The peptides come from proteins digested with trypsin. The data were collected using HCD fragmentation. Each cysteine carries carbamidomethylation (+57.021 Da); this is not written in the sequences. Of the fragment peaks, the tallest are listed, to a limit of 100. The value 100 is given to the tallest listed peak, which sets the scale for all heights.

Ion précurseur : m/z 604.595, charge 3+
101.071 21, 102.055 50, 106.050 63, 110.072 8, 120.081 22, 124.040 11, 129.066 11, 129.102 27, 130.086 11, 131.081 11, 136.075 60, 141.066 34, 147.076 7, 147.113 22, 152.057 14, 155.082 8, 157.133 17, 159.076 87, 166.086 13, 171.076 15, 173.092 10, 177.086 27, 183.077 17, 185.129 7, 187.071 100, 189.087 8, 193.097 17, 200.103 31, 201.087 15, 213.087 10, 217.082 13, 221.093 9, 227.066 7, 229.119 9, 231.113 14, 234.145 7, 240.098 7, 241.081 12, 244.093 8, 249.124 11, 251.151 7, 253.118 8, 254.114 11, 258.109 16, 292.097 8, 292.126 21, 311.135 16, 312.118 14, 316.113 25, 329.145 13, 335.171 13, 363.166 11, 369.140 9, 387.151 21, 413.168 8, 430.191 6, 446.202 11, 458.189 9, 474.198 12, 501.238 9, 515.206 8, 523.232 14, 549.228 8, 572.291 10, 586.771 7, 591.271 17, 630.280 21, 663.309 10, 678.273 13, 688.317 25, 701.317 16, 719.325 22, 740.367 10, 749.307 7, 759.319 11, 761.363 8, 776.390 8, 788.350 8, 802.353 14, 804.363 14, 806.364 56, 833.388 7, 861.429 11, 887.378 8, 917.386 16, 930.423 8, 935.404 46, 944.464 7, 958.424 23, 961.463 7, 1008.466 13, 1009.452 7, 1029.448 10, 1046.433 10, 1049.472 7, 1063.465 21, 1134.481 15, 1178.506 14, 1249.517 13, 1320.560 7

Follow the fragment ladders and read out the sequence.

The precursor has m/z 604.595 and charge 3+, which gives a neutral mass of 1810.763 Da.

y ions in order from the C-terminus, measured from water plus a proton (19.018):
y1 106.050: +87.032 = S
y2 177.086: +71.036 = A
y 591.271: +414.185 = a gap, left open
y 719.325: +128.054 = Q
y 806.364: +87.039 = S
y 935.404: +129.040 = E
y 1063.465: +128.061 = Q
Going from the last y ion to the whole peptide (MH+): 748.31 = a gap, left open

With a proton (1.007) as the starting point, the b ladder from the N-terminus reads:
b 187.071: +186.064 = a gap that fits W, or A + D, or E + G (order open)
b 316.113: +129.042 = E
b 387.151: +71.038 = A
b 458.189: +71.038 = A
b 515.206: +57.017 = G
b 678.273: +163.067 = Y
b 749.307: +71.034 = A

These singly charged ions give only part of the sequence: {186.064}EAAGYAQESQ{414.185}AS.

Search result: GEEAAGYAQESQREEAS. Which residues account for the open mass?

- GE: calculated 186.064, observed 186.064
- REE: calculated 414.186, observed 414.185
Peptide mass: 1810.761 Da (calculated).

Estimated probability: 99%
Annotation: y(1) at 106.05, y(2) at 177.09, y(5) at 591.27, y(6) at 719.33, y(7) at 806.36, y(8) at 935.40, y(9) at 1063.47, y(10) at 1134.48, b(2) at 187.07, b(3) at 316.11, b(4) at 387.15, b(5) at 458.19, b(6) at 515.21, b(7) at 678.27, b(8) at 749.31, y(6)-H2O at 701.32, y(7)-H2O at 788.35, y(8)-H2O at 917.39, y(9)-NH3 at 1046.43, y(9)-H2O++ at 523.23, y(15)-H2O++ at 804.36, b(4)-H2O at 369.14, a(2) at 159.08, a(5) at 430.19, internal-AG at 129.07, internal-EA-CO at 173.09, internal-EA-H2O at 183.08, internal-ES-CO at 189.09, internal-GY-CO at 193.10, internal-AQ at 200.10, internal-EA at 201.09, internal-ES at 217.08, internal-GY at 221.09, internal-QE-H2O at 240.10, internal-QE at 258.11, internal-AGY at 292.13, internal-AQE-H2O at 311.14, internal-AQE at 329.15, internal-YAQ at 363.17, internal-ESQR at 501.24, Q immonium at 101.07, E immonium at 102.06, Y immonium at 136.08